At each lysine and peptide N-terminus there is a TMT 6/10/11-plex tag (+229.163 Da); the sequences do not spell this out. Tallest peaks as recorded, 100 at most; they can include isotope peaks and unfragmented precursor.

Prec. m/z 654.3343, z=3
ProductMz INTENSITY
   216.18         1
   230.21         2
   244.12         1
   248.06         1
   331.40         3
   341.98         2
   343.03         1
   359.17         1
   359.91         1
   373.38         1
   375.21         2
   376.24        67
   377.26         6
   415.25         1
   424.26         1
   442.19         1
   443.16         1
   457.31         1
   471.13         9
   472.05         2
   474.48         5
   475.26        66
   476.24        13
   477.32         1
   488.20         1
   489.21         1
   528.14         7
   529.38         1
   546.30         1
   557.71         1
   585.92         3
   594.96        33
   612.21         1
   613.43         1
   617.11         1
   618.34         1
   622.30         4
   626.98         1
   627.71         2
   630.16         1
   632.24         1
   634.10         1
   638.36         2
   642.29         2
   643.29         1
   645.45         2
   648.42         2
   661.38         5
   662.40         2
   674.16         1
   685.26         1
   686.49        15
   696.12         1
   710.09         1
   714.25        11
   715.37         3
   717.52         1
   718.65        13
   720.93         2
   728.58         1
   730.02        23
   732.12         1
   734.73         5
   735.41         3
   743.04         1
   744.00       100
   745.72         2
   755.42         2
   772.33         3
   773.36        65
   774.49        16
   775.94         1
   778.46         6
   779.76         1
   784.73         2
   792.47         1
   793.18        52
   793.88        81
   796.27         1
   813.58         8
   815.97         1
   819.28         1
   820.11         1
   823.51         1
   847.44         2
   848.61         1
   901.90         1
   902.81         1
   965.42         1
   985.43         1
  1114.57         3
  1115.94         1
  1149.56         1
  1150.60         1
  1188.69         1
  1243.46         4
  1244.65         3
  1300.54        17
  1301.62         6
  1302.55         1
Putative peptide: EEEGVPDEEGWVK
Confidence: very strong, 99%
Chemical formula: C81[13C]8H135N17[15N]2O30
Theoretical neutral mass: 1959.9831 Da
Share of listed intensity explained: 66%
Cleavages seen: 6 of 12
Precursor neutral mass: 1959.981 Da
Residues the ladder does not order: E1-V5, P6-E8
Assignments: 331.40 is y3++ | 376.24 is y1+ | 377.26 is y1+ M+1 | 471.13 is b2-NH3+ | 472.05 is b2-NH3+ M+1 | 475.26 is y2+ | 476.24 is y2+ M+1 | 585.92 is y8-H2O++ | 594.96 is y8++ | 622.30 is b9++ | 661.38 is y3+ | 662.40 is y3+ M+1 | 734.73 is b11-H2O++ | 744.00 is b11++ | 755.42 is b5-H2O+ | 773.36 is b5+ | 774.49 is b5+ M+1 | 793.18 is b12++ | 1114.57 is b8+ | 1243.46 is b9+ | 1244.65 is b9+ M+1 | 1300.54 is b10+ | 1301.62 is b10+ M+1

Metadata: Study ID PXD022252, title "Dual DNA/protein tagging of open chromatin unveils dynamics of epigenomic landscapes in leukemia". The sample originates from Homo sapiens. Conditions of this sample: material: nuclear lysate; extract: streptavidin enrichment of biotin-tagged chromatin proteins. The digesting enzyme was trypsin. Spectra were acquired by CID fragmentation; the instrument was LTQ Orbitrap. Fragment tolerance: 0.5 m/z.